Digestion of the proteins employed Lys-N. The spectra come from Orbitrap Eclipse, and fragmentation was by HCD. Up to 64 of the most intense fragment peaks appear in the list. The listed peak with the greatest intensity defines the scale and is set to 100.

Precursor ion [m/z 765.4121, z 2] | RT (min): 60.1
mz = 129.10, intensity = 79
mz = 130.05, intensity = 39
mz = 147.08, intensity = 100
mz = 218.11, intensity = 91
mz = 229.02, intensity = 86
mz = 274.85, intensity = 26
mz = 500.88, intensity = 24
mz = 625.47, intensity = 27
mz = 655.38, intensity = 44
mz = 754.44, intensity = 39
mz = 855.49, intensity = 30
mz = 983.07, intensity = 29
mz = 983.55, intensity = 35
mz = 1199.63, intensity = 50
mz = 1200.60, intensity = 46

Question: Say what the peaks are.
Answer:
m/z 147.08: y1
m/z 218.11: y2
m/z 655.38: b6
m/z 754.44: b7
m/z 855.49: b8
m/z 983.55: b9
m/z 1199.63: b11
m/z 130.05: y1-17

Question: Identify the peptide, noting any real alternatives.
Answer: KLNVAEVTQSEIAQ
Assignment confidence: 99%